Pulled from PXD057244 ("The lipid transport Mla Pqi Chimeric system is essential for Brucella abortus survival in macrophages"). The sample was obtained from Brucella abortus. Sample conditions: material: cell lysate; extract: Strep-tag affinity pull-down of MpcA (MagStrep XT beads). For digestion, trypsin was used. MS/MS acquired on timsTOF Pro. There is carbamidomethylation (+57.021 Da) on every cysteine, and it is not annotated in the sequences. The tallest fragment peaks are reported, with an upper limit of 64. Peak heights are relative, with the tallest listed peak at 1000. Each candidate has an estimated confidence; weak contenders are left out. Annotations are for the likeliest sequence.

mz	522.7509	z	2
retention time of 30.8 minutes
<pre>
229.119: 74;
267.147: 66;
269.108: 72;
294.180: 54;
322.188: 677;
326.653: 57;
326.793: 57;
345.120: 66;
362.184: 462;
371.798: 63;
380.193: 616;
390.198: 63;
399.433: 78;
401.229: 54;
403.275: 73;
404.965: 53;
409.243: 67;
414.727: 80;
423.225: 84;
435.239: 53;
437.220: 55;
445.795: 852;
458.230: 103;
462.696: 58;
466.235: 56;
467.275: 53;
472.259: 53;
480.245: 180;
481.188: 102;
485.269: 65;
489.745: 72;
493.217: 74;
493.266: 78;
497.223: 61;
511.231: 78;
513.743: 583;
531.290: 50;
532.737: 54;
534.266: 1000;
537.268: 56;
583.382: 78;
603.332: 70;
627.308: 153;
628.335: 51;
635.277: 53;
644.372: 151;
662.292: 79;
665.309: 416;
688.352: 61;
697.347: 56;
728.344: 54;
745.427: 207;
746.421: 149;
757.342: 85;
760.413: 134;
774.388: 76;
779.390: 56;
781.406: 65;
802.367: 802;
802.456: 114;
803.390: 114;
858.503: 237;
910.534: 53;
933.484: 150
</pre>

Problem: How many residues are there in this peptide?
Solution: 8 amino acid residues.

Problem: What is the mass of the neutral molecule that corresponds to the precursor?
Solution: That works out to 1043.487 Da: (m/z − 1.00728) × 2.

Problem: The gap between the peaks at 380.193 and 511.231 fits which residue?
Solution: The separation is 131.038, consistent with methionine (M) at residue mass 131.040.

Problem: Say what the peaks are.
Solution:
322.19,y2 +FR
534.27,y4 +PD
665.31,y5 +M
802.37,y6 +H
458.23,y7 2+ +L
380.19,b3 +ELH
511.23,b4 +M
362.18,b3-H2O
513.74,precursor-H2O 2+
269.11,int. HM
481.19,int. HMPD

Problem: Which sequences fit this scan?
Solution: ELHMPDFR, confident
Apparently also in the isolation window: NAITLDQLR (2+), giving y4 531.29, b6 628.34, y5 644.37, y6 745.43, y7 858.50